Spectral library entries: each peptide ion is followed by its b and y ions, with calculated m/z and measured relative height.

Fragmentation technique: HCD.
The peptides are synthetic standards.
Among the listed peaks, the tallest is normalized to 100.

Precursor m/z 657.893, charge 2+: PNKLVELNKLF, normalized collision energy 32
166.086 36 y1
212.103 86 b2
279.170 36 y2
340.198 74 b3
341.200 6 b6++
407.265 31 y3
453.282 100 b4
454.764 4 b8++
518.811 48 b9++
521.308 19 y4
552.345 62 y9++
552.350 62 b5
575.353 70 b10++
609.366 6 y10++
634.392 15 y5
681.393 38 b6
763.435 26 y6
794.477 44 b7
862.503 37 y7
908.520 46 b8
975.587 22 y8
1036.615 23 b9
1103.682 22 y9
1217.725 8 y10

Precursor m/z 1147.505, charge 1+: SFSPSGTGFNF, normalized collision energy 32
235.108 16 b2
280.129 27 y2
322.140 13 b3
427.198 5 y3
585.267 4 y5
642.288 13 y6
664.294 12 b7
721.315 6 b8
729.320 11 y7
826.373 100 y8
868.384 10 b9
913.405 17 y9

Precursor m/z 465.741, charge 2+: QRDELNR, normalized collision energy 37
175.119 100 y1
285.167 3 b2
400.194 12 b3
531.289 26 y4
756.363 31 b6

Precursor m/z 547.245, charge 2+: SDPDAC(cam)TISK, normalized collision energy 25
147.113 1 y1
203.066 6 b2
234.145 1 y2
300.119 1 b3
347.229 1 y3
446.216 100 y8++
448.277 1 y4
486.183 1 b5
503.729 2 y9++
608.307 1 y5
679.344 3 y6
794.371 4 y7
891.424 14 y8

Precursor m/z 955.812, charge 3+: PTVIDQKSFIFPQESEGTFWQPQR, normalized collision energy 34
175.119 61 y1
199.108 28 b2
298.176 33 b3
400.230 100 y3
411.260 15 b4
526.287 12 b5
528.289 30 y4
654.346 13 b6
714.368 34 y5
861.437 29 y6
962.484 23 y7
1016.541 15 b9
1019.506 50 y8
1129.625 15 b10
1148.548 22 y9
1235.580 36 y10
1364.623 34 y11
1589.734 36 y13

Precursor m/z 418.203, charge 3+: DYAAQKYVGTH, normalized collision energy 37
129.066 1 y2++
156.077 100 y1
207.111 4 y4++
257.124 9 y2
279.098 8 b2
314.146 24 y3
350.135 3 b3
352.690 2 y6++
413.214 14 y4
452.238 2 y8++
487.756 2 y9++
576.278 15 y5
704.373 8 y6

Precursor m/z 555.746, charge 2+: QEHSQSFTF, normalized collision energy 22
166.086 76 y1
267.134 100 y2
422.683 19 b7++
473.207 70 b8++
482.199 3 b4
610.258 13 b5
697.290 17 b6
844.358 81 b7
945.406 61 b8

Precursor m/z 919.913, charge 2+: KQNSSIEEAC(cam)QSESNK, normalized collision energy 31
147.113 19 y1
261.156 17 y2
348.188 87 y3
564.262 56 y5
658.352 27 b6
852.352 55 y7
855.865 19 y15++
923.389 100 y8
987.474 22 b9
1052.431 71 y9
1147.505 27 b10
1181.474 87 y10
1294.558 53 y11
1381.590 48 y12
1468.622 24 y13
1582.665 48 y14

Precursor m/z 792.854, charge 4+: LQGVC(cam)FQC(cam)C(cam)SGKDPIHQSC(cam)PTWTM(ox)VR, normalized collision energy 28
175.119 18 y1
242.150 100 b2
299.171 43 b3
398.240 8 b4
453.729 10 y7++
522.270 13 y4
558.270 4 b5
708.350 17 y5
709.819 41 y11++
809.397 6 y6
814.887 51 y13++
822.026 11 y20+++
871.048 12 y21+++
872.401 12 y14++
906.450 65 y7
924.392 39 y22+++
964.959 9 y16++
976.422 70 y24+++
1008.448 17 b17++
1066.481 21 y8
1088.490 13 y18++
1153.513 31 y9
1168.506 21 y19++
1281.571 21 y10
1306.069 9 y21++
1418.630 7 y11

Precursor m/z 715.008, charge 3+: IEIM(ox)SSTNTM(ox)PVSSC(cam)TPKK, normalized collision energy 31
147.113 8 y1
243.134 45 b2
356.218 10 b3
372.261 13 y3
473.308 6 y4
502.266 27 y9++
503.253 9 b4
575.783 6 y10++
683.329 12 y12++
720.371 11 y6
733.853 4 y13++
777.369 6 y14++
807.403 36 y7
820.885 13 y15++
894.402 12 y16++
906.471 9 y8
950.944 10 y17++
993.456 7 b9
1003.524 100 y9
1150.559 5 y10

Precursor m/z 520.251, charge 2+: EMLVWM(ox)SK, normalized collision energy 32
147.113 7 y1
234.145 15 y2
261.090 30 b2
333.668 4 y5++
374.174 8 b3
381.180 28 y3
390.210 2 y6++
567.260 100 y4
666.328 52 y5
779.412 33 y6
910.453 2 y7

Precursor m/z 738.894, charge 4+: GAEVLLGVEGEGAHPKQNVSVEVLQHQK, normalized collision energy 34
129.066 58 b2
147.113 11 y1
258.108 100 b3
275.171 14 y2
357.177 78 b4
412.230 40 y3
441.246 4 y7++
470.256 42 y12+++
470.261 42 b5
540.289 17 y4
583.345 9 b6
596.308 5 b18+++
640.852 10 y11++
653.373 25 y5
660.333 7 b14++
695.699 11 y19+++
708.859 19 b15++
738.714 13 y20+++
752.441 19 y6
767.401 16 b23+++
771.736 7 y21+++
790.744 34 y22+++
817.455 28 y14++
828.438 20 y23+++
866.133 6 y24+++
881.484 34 y7
885.984 12 y15++
893.468 7 b26+++
921.503 13 y16++
950.013 15 y17++
980.552 18 y8
1043.045 27 y19++
1067.584 34 y9
1107.567 28 y20++
1185.612 21 y22++
1242.154 6 y23++
1633.902 8 y14

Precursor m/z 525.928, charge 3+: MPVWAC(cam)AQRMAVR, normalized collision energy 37
175.119 41 y1
229.101 4 b2
274.187 2 y2
328.169 9 b3
345.224 2 y3
476.265 4 y4
496.250 8 y8++
531.768 33 y9++
624.808 100 y10++
674.342 47 y11++
722.869 38 y12++

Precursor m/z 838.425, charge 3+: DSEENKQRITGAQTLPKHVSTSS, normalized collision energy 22
193.082 26 y2
381.162 14 y4
421.722 15 y8++
550.770 18 b9++
601.294 24 b10++
617.289 29 y6
665.323 15 b12++
729.353 22 b13++
779.876 36 b14++
836.418 87 b15++
842.437 100 y8
905.992 18 y17++
948.992 28 b17++
1067.056 21 b19++